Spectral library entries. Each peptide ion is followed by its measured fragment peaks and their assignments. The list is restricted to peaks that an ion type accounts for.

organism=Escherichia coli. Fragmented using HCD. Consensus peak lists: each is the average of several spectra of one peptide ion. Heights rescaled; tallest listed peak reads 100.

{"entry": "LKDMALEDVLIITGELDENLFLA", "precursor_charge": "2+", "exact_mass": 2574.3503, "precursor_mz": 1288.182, "peak_list": [[203.14, 13, "y_2"], [244.13, 10, "int KD"], [318.11, 11, "int DMA"], [359.12, 13, "int DEN"], [375.21, 14, "int NLF"], [431.20, 10, "int DMAL"], [559.29, 20, "b_5"], [672.38, 27, "b_6"], [801.42, 23, "b_7"], [821.41, 11, "y_7"], [916.44, 23, "b_8"], [926.49, 9, "b_17-H2O++"], [987.51, 12, "a_9"], [1015.51, 60, "b_9"], [1110.59, 10, "b_10-H2O"], [1113.59, 14, "b_20++"], [1128.60, 82, "b_10"], [1223.66, 10, "b_11-H2O"], [1241.68, 100, "b_11"], [1354.77, 56, "b_12"], [1455.82, 16, "b_13"], [1641.87, 11, "b_15"]]}
How sure: 99%

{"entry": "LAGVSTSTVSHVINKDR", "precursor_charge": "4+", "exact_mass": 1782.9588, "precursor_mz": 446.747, "peak_list": [[157.13, 100, "a_2"], [175.12, 63, "y_1"], [185.13, 60, "b_2"], [242.15, 29, "b_3"], [441.26, 34, "y_7++"], [484.77, 61, "y_8++"], [532.29, 29, "y_4"], [584.83, 38, "y_10++"], [628.35, 67, "y_11++"], [645.37, 70, "y_5"], [678.87, 28, "y_12++"], [679.38, 28, "y_12++ 13C"], [722.39, 96, "y_13++"], [744.44, 58, "y_6"], [881.50, 30, "y_7"], [968.53, 52, "y_8"]]}
How sure: 99%

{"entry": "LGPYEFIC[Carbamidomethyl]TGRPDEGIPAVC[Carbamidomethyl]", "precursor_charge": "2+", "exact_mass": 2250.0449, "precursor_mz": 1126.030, "peak_list": [[133.04, 3, "immonium C(cam)"], [136.08, 4, "immonium Y"], [141.10, 11, "int PA-CO"], [155.08, 4, "int GP"], [169.10, 52, "int PA"], [179.05, 33, "y_1"], [233.13, 15, "int PY-CO"], [240.17, 5, "a_3"], [261.12, 7, "int PY"], [278.12, 55, "y_2"], [318.15, 5, "int GPY"], [349.15, 5, "y_3"], [390.16, 11, "int PYE"], [399.15, 2, "int PDEG"], [446.21, 100, "y_4"], [532.28, 4, "a_5"], [537.23, 6, "int PYEF"], [542.26, 4, "b_5-H2O"], [560.27, 6, "b_5"], [679.35, 4, "a_6"], [689.33, 3, "b_6-H2O"], [707.34, 9, "b_6"], [818.38, 2, "b_14++"], [820.43, 4, "b_7"], [846.89, 5, "b_15++"], [903.43, 4, "b_16++"], [957.44, 3, "y_9"], [958.44, 3, "y_9 13C"], [1170.56, 8, "y_11"], [1253.59, 3, "y_12-H2O"], [1271.60, 7, "y_12"], [1294.62, 10, "b_11"], [1431.64, 18, "y_13"], [1506.71, 5, "b_13"], [1544.72, 10, "y_14"], [1691.79, 8, "y_15"], [1692.78, 13, "b_15"], [1777.86, 22, "a_16"], [1805.86, 30, "b_16"], [1820.82, 3, "y_16"]]}
How sure: 99%

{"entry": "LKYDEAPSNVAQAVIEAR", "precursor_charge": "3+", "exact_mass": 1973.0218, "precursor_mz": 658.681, "peak_list": [[136.08, 81, "immonium Y"], [175.12, 52, "y_1"], [242.18, 14, "b_2"], [246.16, 40, "y_2"], [279.10, 8, "int YD"], [299.14, 19, "int PSN"], [384.72, 14, "y_7-H2O++"], [488.28, 55, "y_4"], [559.28, 20, "b_10++"], [587.35, 70, "y_5"], [720.35, 38, "b_6"], [769.42, 24, "y_7-NH3"], [786.44, 100, "y_7"], [857.48, 85, "y_8"], [1018.48, 50, "b_9"], [1188.60, 10, "b_11"]]}
How sure: 99%